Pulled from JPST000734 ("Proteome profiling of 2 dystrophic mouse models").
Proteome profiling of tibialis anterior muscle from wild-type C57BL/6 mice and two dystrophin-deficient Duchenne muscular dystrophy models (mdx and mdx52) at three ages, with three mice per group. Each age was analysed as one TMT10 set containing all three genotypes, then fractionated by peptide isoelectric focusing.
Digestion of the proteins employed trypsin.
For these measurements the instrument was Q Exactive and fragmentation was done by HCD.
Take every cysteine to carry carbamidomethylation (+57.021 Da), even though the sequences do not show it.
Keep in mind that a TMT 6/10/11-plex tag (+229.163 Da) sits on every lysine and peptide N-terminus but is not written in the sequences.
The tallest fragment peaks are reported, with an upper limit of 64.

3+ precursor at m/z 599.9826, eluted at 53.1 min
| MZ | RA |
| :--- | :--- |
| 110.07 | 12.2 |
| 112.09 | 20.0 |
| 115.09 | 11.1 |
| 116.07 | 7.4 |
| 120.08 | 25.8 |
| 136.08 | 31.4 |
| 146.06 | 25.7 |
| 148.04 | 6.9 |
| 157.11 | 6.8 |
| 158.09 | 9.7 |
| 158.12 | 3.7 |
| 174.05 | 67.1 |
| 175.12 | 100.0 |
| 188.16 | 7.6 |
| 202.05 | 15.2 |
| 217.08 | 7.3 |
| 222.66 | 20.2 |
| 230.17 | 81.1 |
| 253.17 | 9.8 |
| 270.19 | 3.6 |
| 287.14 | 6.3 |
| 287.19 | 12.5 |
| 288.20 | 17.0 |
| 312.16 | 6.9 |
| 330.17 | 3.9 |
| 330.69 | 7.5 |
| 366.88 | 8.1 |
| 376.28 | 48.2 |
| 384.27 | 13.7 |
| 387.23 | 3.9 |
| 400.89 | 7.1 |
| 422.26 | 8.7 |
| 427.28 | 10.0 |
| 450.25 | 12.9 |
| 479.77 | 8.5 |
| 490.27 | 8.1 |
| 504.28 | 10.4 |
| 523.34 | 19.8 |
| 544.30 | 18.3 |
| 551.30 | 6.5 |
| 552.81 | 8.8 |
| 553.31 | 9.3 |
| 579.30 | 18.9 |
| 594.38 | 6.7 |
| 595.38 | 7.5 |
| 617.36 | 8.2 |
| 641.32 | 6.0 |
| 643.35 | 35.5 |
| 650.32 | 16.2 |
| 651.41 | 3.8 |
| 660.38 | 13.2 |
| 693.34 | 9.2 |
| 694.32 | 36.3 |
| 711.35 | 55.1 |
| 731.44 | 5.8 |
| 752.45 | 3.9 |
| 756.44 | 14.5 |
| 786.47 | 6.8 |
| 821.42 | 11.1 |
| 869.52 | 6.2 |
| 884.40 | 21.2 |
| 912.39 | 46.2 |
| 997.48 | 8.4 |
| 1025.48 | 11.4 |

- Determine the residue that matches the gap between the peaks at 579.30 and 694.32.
  The difference is 115.02, which corresponds to aspartate (D), residue mass 115.03.

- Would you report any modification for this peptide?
  Yes, specifically dioxidation on W5.

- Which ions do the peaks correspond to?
  112.09 -> immonium R-NH3 | 136.08 -> immonium Y | 157.11 -> y1-H2O | 158.09 -> y1-NH3 | 175.12 -> y1 | 217.08 -> internal SE | 222.66 -> y3^2 | 230.17 -> cleaved tag | 270.19 -> internal IR | 287.19 -> b1 | 312.16 -> internal LSE-H2O | 330.17 -> internal LSE | 330.69 -> y5^2 | 387.23 -> y6^2 | 422.26 -> a2 | 427.28 -> y3-NH3 | 450.25 -> b2 | 544.30 -> y8-NH3^2 | 551.30 -> a3 | 552.81 -> y8^2 | 553.31 -> y8^2 iso1 | 579.30 -> b3 | 643.35 -> y5-NH3 | 660.38 -> y5 | 694.32 -> b4 | 756.44 -> y6-NH3 | 869.52 -> y7-NH3 | 884.40 -> a5 | 912.39 -> b5 | 997.48 -> a6 | 1025.48 -> b6

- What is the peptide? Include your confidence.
  GYEDW[+31.9898]LLSEIRR
Reliability: 90%

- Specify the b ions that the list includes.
  b1, b2, b3, b4, b5 and b6.